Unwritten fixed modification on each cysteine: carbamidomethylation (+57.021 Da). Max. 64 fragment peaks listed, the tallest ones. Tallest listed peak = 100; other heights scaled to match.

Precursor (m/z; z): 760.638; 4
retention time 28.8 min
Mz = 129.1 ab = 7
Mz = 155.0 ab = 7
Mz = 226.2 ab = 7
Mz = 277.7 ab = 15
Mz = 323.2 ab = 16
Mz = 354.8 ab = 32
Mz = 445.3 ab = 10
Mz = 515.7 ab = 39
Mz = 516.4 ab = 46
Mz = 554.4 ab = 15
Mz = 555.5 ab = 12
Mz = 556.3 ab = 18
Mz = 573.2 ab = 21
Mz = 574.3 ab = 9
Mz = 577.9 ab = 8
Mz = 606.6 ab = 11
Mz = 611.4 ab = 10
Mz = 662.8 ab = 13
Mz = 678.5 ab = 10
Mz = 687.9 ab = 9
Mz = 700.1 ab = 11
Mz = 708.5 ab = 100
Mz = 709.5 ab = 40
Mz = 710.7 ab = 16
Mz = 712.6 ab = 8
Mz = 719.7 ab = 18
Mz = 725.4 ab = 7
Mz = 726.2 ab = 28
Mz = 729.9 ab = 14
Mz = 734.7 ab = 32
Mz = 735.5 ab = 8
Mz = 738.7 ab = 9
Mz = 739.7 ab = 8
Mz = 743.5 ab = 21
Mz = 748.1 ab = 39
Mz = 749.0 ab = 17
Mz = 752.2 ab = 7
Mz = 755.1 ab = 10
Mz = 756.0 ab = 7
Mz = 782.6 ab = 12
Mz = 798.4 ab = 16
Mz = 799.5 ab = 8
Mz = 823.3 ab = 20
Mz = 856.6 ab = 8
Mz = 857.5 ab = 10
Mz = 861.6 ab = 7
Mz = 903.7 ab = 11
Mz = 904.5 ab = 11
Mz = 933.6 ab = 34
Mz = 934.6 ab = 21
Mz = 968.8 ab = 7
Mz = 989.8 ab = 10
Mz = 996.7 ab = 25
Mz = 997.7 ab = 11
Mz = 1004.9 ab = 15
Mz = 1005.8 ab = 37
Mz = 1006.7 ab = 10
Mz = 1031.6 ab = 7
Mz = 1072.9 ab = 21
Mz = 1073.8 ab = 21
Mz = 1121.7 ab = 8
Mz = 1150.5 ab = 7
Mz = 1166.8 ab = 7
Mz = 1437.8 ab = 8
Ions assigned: 554.4 is y5, 277.7 is y5^2+, 611.4 is y6 +G, 708.5 is y7 +P, 354.8 is y7^2+, 934.6 is y9 +PQ[+0.9840], 1031.6 is y10 +P, 516.4 is y10^2+, 734.7 is y15^2+, 1121.7 is y22^2+, 748.1 is y22^3+, 1150.5 is y23^2+ +G, 823.3 is y25^3+ +PA, 445.3 is b4, 573.2 is b5 +Q, 798.4 is b8 +PAG, 738.7 is b14^2+, 1004.9 is b20^2+, 1166.8 is b23^2+ +PPQ[+0.9840], 725.4 is y15-18^2+, 556.3 is b5-17, 574.3 is b5 iso1, 709.5 is y7 iso1, 799.5 is b8 iso1
Likeliest peptide: QTSQQPAGPPAQQRPPPQGGPPQ[+0.9840]PGPGPQR, 40% or QTSQQPAGPPAQQRPPPQGGPPQPGPGPQR at M+1, 20% or QTSQQPAGPPAQQRPPPQ[+0.9840]GGPPQPGPGPQR, 10% or QTSQQPAGPPAQ[+0.9840]QRPPPQGGPPQPGPGPQR, 5%
Precursor neutral mass: 3038.523 Da

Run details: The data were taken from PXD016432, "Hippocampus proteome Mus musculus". Species: Mus musculus. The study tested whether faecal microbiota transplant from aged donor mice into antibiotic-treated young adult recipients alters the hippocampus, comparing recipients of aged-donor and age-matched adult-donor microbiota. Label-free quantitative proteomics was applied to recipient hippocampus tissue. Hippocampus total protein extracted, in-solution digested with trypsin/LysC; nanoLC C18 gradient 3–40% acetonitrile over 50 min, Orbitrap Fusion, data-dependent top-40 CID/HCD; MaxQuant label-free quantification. Enzyme: trypsin. Fragment spectra were generated by HCD and measured on Orbitrap Fusion ETD. Fragment masses are of low resolution, good to about 0.5 m/z.